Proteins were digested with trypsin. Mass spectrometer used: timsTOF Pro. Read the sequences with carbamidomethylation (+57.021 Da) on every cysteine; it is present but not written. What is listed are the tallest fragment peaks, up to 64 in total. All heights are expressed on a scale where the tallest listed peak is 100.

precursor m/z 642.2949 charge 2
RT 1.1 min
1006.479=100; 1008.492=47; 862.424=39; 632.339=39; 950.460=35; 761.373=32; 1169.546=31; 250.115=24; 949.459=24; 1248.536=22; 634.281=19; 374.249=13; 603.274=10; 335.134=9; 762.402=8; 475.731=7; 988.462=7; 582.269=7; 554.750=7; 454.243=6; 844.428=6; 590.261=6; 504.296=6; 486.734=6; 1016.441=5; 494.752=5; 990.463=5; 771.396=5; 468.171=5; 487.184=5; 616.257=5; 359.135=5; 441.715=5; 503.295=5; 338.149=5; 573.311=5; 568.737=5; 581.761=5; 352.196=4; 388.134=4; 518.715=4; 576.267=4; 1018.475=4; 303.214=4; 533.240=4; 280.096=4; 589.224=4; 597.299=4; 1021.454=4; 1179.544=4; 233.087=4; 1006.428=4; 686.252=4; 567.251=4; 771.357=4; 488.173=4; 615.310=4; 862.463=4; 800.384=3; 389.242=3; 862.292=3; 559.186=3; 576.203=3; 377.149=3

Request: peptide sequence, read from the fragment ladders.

Precursor m/z 642.2949 at 2+ works out to 1282.575 Da neutral mass.

y ions read from the C-terminal end; the starting point is water plus a proton (19.018):
y2 303.214: +284.196 = a gap that fits K + R (order open)
y3 374.249: +71.035 = A
y4 503.295: +129.046 = E
y5 632.339: +129.044 = E
y6 761.373: +129.034 = E
y7 862.424: +101.051 = T
y8 949.459: +87.035 = S
y9 1006.479: +57.020 = G
y10 1169.546: +163.067 = Y
From the last y ion to the whole peptide (MH+): 114.04 = N

These steps get as far as NYGSTEEEA<284.196>, leaving the gaps open.

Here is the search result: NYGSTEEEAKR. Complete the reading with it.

KR accounts for the 284.196 gap (calc. 284.196).
Total: 1282.579 Da calculated, 1282.575 Da from the precursor.

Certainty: 99%
Matched peaks: 303.214 (y2); 374.249 (y3); 503.295 (y4); 632.339 (y5); 761.373 (y6); 862.424 (y7); 949.459 (y8); 1006.479 (y9); 1169.546 (y10); 335.134 (b3); 615.310 (y5-NH3); 844.428 (y7-H2O); 988.462 (y9-H2O); 576.267 (y10-H2O 2+); 250.115 (a2); 388.134 (int(EEE))